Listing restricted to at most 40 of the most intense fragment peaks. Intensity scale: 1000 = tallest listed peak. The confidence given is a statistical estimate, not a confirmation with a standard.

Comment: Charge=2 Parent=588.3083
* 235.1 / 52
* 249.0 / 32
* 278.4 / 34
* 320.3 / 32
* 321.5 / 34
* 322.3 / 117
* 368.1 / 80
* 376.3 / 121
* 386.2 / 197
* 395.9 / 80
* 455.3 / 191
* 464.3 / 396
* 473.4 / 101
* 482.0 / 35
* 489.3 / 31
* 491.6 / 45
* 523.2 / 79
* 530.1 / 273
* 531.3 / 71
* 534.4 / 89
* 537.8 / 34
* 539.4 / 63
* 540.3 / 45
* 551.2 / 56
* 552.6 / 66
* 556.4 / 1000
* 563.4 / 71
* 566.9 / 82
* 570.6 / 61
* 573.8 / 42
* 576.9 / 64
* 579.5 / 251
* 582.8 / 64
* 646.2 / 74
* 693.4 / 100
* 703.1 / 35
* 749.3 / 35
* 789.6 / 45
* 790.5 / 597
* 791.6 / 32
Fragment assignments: 376.3 y1 +K[TMT6plex], 473.4 y2 +P, 530.1 y3 +G, 693.4 y4 +Y, 790.5 y5 +P, 395.9 y5++, 464.3 y6++ +H, 537.8 y7++ +M[Oxidation], 249.0 b2 +TM[Oxidation], 386.2 b3 +H, 646.2 b5 +PY, 703.1 b6 +G, 455.3 y2-H2O, 368.1 b3-H2O, 579.5 parent-H2O++, 791.6 y5 isotope
Best match: TM[Oxidation]HPYGPK[TMT6plex]
Probability: 99%
Other contenders: none
Modified residues: oxidation on M2 and a TMT 6/10/11-plex tag on K8
Formula: C50[13C]4H83N12[15N]O14S
Monoisotopic mass: 1174.6008 Da
Precursor error: +1.1 ppm
Bond coverage: 7 of 7
Neutral mass: 1174.602 Da

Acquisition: The sample was sourced from Paratrimastix pyriformis. The sample: material: cells; tmt channels: differential centrifugation subcellular fractions (LOPIT). The sample was digested using trypsin. Data were collected with CID fragmentation on Orbitrap Fusion. MS2 resolution: low (0.5 m/z tolerance).